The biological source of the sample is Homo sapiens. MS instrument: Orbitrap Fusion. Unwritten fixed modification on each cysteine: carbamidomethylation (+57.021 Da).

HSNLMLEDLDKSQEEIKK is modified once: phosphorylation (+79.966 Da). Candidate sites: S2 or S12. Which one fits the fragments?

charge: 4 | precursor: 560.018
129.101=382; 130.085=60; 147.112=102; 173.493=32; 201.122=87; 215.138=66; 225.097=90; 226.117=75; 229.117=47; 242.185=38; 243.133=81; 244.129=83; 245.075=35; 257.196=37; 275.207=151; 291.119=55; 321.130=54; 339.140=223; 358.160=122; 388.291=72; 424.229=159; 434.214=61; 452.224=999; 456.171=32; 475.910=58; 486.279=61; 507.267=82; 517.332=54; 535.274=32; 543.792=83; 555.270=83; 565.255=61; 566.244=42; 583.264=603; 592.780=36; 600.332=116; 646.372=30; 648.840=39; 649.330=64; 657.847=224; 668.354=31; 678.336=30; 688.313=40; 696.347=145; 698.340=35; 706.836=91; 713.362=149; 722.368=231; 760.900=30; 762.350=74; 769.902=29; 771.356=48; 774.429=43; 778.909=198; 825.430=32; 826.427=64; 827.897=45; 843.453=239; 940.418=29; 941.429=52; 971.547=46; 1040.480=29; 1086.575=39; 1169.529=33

b3 at 339.140, b4 at 452.224 and b5 at 583.264: consistent with S12, not with S2. Modification site S12, peptide HSNLMLEDLDKS[Phospho]QEEIKK.

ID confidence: almost certain
Annotated peaks: y1-H2O 129.101, y1-NH3 130.085, y1 147.112, DL-CO internal 201.122, LE-CO internal 215.138, b2 225.097, DL internal 229.117, IK internal 242.185, LE internal 243.133, DK internal 244.129, ED internal 245.075, y2-H2O 257.196, y2 275.207, b3-H2O 321.130, b3 339.140, LED internal 358.160, y3 388.291, a4 424.229, b4-H2O 434.214, b4 452.224, y8-H3PO4 2+ 486.279, y4 517.332, y9-H3PO4 2+ 543.792, a5 555.270, b5-H2O 565.255, b5 583.264, y9 2+ 592.780, y10-H3PO4 2+ 600.332, y5 646.372, y11-H3PO4 2+ 657.847, a6 668.354, b6-H2O 678.336, b6 696.347, y11 2+ 706.836, y12-H3PO4 2+ 722.368, y12-H2O 2+ 762.350, y12 2+ 771.356, y6 774.429, y13-H3PO4 2+ 778.909, y13 2+ 827.897, y7-H3PO4 843.453, b8 940.418, y7 941.429, y8-H3PO4 971.547, y9-H3PO4 1086.575